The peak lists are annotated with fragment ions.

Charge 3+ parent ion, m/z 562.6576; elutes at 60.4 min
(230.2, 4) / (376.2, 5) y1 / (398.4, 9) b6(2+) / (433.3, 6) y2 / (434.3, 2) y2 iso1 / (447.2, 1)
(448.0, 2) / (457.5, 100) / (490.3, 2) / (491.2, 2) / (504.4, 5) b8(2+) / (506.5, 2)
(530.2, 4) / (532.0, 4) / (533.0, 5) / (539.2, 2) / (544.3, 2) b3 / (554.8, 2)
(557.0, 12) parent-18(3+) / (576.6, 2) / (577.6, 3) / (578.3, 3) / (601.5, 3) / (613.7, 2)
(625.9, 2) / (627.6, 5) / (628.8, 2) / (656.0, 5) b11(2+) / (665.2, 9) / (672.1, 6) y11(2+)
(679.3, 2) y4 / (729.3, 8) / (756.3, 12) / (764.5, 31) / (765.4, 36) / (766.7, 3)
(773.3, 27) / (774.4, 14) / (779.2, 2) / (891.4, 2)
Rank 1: (+229.16)-NSLGGDVLFVGK(+229.16) plus a sodium ion in place of a proton (+21.982 Da), site not determined
Confidence: 40%
Other possibilities: another sequence or form [60%]

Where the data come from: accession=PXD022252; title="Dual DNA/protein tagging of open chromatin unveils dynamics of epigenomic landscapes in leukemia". Sample from Homo sapiens. Sample details: material: nuclear lysate; extract: streptavidin enrichment of biotin-tagged chromatin proteins. Proteins were proteolysed with trypsin. These are CID spectra acquired on LTQ Orbitrap. Fragment tolerance: 0.5 m/z.